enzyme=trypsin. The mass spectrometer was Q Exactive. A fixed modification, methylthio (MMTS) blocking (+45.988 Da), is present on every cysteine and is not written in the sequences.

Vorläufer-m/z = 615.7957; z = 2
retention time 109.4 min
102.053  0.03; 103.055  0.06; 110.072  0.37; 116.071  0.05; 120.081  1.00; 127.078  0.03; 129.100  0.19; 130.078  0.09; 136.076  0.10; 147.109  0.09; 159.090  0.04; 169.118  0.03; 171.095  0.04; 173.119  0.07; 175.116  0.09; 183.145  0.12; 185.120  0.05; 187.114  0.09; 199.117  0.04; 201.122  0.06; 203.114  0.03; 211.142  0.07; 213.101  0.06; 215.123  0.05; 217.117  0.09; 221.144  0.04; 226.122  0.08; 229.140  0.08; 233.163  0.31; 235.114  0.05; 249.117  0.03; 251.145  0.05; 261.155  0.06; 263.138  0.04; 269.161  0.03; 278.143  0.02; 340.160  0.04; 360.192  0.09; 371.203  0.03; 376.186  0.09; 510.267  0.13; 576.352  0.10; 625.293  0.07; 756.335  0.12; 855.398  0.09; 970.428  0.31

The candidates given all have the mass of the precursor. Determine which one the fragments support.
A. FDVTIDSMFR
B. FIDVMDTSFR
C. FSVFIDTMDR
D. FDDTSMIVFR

Pick B, FIDVMDTSFR. How many b and y ions does each candidate match? 1 for A, 8 for B, 1 for C and 1 for D.

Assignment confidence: high
Peak assignments:
- immonium F, 120.081
- y(1), 175.116
- a(2), 233.163
- b(2), 261.155
- b(3), 376.186
- y(4), 510.267
- y(5), 625.293
- y(6), 756.335
- y(7), 855.398
- y(8), 970.428